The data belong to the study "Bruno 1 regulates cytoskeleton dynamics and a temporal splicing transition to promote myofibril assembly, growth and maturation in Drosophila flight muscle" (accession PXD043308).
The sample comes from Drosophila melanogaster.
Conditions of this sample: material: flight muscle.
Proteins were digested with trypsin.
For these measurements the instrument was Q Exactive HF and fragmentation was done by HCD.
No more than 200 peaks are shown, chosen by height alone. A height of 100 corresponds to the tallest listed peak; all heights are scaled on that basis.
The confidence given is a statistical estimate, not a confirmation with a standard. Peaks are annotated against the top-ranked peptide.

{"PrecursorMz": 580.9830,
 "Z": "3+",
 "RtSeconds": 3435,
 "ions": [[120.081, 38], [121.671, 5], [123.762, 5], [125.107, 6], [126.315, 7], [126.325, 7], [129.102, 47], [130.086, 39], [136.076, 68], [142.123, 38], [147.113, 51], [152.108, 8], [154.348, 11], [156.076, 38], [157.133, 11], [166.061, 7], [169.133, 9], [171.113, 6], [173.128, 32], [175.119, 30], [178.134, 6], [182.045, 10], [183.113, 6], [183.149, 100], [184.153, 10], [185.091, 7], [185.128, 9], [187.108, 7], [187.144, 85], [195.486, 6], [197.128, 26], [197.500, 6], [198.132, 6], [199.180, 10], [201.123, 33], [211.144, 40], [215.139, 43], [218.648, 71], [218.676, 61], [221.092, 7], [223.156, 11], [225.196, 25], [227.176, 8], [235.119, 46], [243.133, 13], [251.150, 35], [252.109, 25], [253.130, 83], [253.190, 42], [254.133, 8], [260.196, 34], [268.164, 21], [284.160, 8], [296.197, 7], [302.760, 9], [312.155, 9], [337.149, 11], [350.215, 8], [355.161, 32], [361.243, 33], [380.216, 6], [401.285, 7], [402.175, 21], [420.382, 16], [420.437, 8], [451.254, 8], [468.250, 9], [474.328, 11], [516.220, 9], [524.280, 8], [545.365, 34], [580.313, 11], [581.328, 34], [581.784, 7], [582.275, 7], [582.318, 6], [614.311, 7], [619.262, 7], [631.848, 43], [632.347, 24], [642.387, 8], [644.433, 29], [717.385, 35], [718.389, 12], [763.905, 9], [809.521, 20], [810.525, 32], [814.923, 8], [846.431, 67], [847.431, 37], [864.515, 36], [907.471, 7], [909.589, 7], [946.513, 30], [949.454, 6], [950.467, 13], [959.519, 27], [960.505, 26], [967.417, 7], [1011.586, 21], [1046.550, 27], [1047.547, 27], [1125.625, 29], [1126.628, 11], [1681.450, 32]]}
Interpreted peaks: y1 at 147.113 | y2 at 260.196 | y3 at 361.243 | y4 at 474.328 | y5 at 545.365 | y6 at 644.433 | y8 at 864.515 | y9 at 1011.586 | y10 at 1125.625 | y11++ at 631.848 | y13++ at 763.905 | b2 at 215.139 | y1-H2O at 129.102 | y1-NH3 at 130.086 | b2-H2O at 197.128 | a2 at 187.144 | int(TYH) at 402.175 | int(TYHN) at 516.220 | imm F at 120.081 | imm Y at 136.076 | b2-H2O M+1 at 198.132 | y11++ M+1 at 632.347 | y10 M+1 at 1126.628
Best hit: ITTYHNFGYVALTIK (prob. 99%)
Modifications: none
Calculated mass: 1739.9247 Da
Explained intensity: 32%
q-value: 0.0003
Protein's organism: Drosophila melanogaster
Precursor neutral mass: 1739.927 Da
Likely co-fragmented peptide: LSIENSDLLR (2+, m/z 580.32): y1 at 175.119 | b2 at 201.123 | y3 at 401.285 | y6 at 717.385 | y7 at 846.431 | y8 at 959.519 | y9 at 1046.550